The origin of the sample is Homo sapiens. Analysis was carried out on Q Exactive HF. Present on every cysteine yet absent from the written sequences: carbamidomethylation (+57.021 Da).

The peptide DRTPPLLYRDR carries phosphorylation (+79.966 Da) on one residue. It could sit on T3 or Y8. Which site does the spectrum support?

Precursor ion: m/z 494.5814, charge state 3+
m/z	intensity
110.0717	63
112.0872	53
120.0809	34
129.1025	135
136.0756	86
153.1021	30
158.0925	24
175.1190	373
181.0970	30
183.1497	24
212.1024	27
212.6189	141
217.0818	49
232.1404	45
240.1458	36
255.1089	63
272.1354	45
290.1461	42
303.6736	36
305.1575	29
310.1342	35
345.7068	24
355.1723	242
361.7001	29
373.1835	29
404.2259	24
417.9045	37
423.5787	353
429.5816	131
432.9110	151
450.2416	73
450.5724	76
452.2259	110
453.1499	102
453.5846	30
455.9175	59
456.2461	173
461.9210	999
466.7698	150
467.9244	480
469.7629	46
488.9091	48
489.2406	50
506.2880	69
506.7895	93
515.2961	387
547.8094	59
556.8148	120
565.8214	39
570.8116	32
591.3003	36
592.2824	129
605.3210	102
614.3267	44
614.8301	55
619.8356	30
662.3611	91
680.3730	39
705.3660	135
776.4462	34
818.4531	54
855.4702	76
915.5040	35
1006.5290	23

Answer: T3 (DRT(ph)PPLLYRDR). Evidence: b3 at 453.1499, y7^2 at 466.7698 and y8^2 at 515.2961. Fits T3. Does not fit Y8.

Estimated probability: 0.99
Interpreted peaks: 175.1190 = y1, 290.1461 = y2, 305.1575 = y4^2, 361.7001 = y5^2, 466.7698 = y7^2, 515.2961 = y8^2, 272.1354 = b2, 453.1499 = b3, 158.0925 = y1-17, 591.3003 = y4-18, 592.2824 = y4-17, 705.3660 = y5-17, 818.4531 = y6-17, 915.5040 = y7-17, 506.2880 = y8-18^2, 556.8148 = y9-98^2, 255.1089 = b2-17, 355.1723 = b3-98, 452.2259 = b4-98, 662.3611 = b6-98, 469.7629 = b8-98^2, 547.8094 = b9-98^2, 605.3210 = b10-98^2, 461.9210 = p-98^3, 488.9091 = p-17^3, 112.0872 = imm. R-17, 136.0756 = imm. Y, 489.2406 = p-17^3+i